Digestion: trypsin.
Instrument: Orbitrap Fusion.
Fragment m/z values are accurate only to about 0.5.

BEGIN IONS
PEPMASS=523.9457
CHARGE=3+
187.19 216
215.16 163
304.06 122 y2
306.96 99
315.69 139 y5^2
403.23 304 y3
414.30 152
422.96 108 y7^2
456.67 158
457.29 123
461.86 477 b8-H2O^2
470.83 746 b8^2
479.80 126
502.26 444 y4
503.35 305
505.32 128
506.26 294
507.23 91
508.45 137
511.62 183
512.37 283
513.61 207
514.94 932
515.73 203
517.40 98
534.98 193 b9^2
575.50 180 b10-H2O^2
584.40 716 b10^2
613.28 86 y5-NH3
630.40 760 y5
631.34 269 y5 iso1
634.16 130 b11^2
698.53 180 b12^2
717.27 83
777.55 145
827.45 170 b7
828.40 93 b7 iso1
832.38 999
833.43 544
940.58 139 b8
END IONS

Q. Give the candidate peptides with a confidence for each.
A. VERPDETIQVVER, 99%